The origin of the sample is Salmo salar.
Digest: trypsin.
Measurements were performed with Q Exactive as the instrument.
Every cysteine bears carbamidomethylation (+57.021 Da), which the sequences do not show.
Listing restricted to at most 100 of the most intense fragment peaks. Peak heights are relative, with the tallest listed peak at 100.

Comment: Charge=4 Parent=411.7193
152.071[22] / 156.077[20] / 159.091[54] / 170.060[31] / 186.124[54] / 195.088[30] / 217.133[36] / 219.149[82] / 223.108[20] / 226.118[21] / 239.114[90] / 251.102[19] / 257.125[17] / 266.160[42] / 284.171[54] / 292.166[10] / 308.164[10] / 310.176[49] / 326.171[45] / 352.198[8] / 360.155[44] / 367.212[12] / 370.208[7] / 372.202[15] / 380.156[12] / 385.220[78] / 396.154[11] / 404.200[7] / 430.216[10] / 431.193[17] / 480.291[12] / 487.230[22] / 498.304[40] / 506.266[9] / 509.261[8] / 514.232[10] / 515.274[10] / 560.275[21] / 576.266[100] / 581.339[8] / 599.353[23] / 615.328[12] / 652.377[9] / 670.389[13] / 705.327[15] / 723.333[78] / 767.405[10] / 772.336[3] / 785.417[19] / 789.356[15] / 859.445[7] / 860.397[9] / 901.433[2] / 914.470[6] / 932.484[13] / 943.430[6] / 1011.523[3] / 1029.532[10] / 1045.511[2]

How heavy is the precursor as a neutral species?
1642.848 Da, the result of (m/z minus 1.00728) times 4.

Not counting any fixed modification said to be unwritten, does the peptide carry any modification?
Negative.

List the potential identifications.
1. GKWDKPFDATLTHK - 0.99

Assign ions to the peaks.
imm(W): 159.091
b2: 186.124
y2-H2O: 266.160
y2: 284.171
b5^2+: 308.164
internal LTH: 352.198
internal PFD: 360.155
y3-H2O: 367.212
b3: 372.202
y3: 385.220
internal PFDA: 431.193
y4-H2O: 480.291
b4: 487.230
y4: 498.304
y9-H2O^2+: 506.266
y9^2+: 515.274
y5-H2O: 581.339
y5: 599.353
b5: 615.328
y6-H2O: 652.377
y6: 670.389
y7-H2O: 767.405
y7: 785.417
b7: 859.445
y8-H2O: 914.470
y8: 932.484
y9-H2O: 1011.523
y9: 1029.532
b9: 1045.511

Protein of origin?
Alpha-1-antitrypsin homolog (LOC106608112, A0A1S3SAE4), residues 224 to 237.

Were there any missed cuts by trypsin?
1 (after K2).

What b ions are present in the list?
b2, b3, b4, b5, b7 and b9.